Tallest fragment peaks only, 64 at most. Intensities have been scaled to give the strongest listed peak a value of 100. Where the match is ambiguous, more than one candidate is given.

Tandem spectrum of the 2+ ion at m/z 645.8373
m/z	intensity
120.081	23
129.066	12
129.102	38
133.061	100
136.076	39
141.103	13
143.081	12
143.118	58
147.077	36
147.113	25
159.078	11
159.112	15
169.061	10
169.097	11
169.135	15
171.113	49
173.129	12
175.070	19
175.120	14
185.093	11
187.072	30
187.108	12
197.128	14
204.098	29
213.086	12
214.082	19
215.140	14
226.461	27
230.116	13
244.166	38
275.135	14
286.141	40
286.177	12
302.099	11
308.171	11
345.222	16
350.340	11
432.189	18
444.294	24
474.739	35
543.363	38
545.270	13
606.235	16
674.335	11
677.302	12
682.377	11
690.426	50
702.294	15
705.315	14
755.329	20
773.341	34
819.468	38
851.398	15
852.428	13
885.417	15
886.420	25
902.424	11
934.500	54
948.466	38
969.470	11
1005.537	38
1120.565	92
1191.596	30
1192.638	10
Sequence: VADADEFVVAVR (prob. 99%)
Modifications: none | Formula: C57H91N15O19 | Calculated monoisotopic mass: 1289.6616 Da | Precursor error: -1.2 ppm | Intensity explained: 37% | Bonds covered: 10 of 11 | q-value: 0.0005
Explained peaks:
120.081	23	immonium F
129.066	12	none
129.102	38	none
133.061	100	none
136.076	39	none
141.103	13	none
143.081	12	none
143.118	58	a2
147.077	36	none
147.113	25	none
159.078	11	none
159.112	15	none
169.061	10	none
169.097	11	none
169.135	15	none
171.113	49	b2
173.129	12	none
175.070	19	none
175.120	14	y1
185.093	11	none
187.072	30	none
187.108	12	none
197.128	14	none
204.098	29	none
213.086	12	none
214.082	19	none
215.140	14	none
226.461	27	none
230.116	13	none
244.166	38	none
275.135	14	none
286.141	40	b3
286.177	12	none
302.099	11	int. DAD
308.171	11	none
345.222	16	y3
350.340	11	none
432.189	18	none
444.294	24	y4
474.739	35	none
543.363	38	y5
545.270	13	none
606.235	16	none
674.335	11	none
677.302	12	none
682.377	11	none
690.426	50	y6
702.294	15	none
705.315	14	none
755.329	20	none
773.341	34	none
819.468	38	y7
851.398	15	none
852.428	13	none
885.417	15	none
886.420	25	none
902.424	11	none
934.500	54	y8
948.466	38	none
969.470	11	none
1005.537	38	y9
1120.565	92	y10
1191.596	30	y11
1192.638	10	none

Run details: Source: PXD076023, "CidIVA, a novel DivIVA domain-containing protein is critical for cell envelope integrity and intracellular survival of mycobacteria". FLAG immunoprecipitation from cell lysates; reduction with TCEP, alkylation with iodoacetamide, trypsin digestion 16 h at 37 °C, C18 cleanup; LC-MS/MS on Orbitrap, Proteome Discoverer results. Recorded for this sample: organism: Mycobacterium smegmatis; material: cell lysate immunoprecipitate; treatment: anti-FLAG pull-down; time: 12 h growth. Proteins were cut into peptides with trypsin. Instrument: orbitrap (fragmentation by HCD).